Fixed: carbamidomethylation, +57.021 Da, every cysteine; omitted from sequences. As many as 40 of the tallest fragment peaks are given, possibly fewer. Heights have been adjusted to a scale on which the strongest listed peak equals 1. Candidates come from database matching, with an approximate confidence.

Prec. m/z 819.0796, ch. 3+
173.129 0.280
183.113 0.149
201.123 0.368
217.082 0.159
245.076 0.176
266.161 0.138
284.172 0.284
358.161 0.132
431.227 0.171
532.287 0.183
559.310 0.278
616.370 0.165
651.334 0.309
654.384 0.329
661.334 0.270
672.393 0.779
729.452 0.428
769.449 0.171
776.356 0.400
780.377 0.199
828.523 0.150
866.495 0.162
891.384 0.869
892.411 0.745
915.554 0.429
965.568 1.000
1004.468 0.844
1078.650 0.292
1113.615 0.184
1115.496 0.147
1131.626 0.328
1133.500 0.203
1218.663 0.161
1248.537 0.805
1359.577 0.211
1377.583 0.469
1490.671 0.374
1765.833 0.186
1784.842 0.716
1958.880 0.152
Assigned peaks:
- y2 +HK, 284.17
- y4 +TF, 532.29
- y5 +E, 661.33
- y6 +D, 776.36
- y7 +D, 891.38
- y8 +I, 1004.47
- y9 +E, 1133.50
- y10 +D, 1248.54
- y11 +E, 1377.58
- y12 +L, 1490.67
- b2 +LS, 201.12
- b5 +ETK, 559.31
- b6 +L, 672.39
- b7 +P, 769.45
- b8 +P, 866.50
- b9 +V, 965.57
- b10 +L, 1078.65
- y2-H2O, 266.16
- y9-H2O, 1115.50
- y11-H2O, 1359.58
- y15-H2O, 1765.83
- b2-H2O, 183.11
- b6-H2O, 654.38
- a2, 173.13
- internal SE, 217.08
- internal ED, 245.08
- internal LED, 358.16
- internal PPVLED, 651.33
Putative peptide: LSETKLPPVLEDEIDDETFHK (secure, 99%)
Modifications: none
Molecular formula: C109H171N25O39
Explained intensity: 72%
Bond coverage: 15 of 20
Protein match: CAAX prenyl protease 1 (STE24, P47154)
Neutral mass: 2454.217 Da

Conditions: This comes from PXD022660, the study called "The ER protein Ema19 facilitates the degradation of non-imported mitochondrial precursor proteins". The study covers Chlamydomonas reinhardtii and Saccharomyces cerevisiae. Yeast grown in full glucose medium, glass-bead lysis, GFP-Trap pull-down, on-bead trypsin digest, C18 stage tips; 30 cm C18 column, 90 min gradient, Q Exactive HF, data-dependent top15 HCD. Experimental condition: material: cell lysate; medium: full medium with 2% glucose; extract: GFP-Trap co-immunoprecipitation, on-bead tryptic digest. Protease used: trypsin. Instrument used: Q Exactive HF. The software merged each recognised isotope cluster into one peak at charge 1.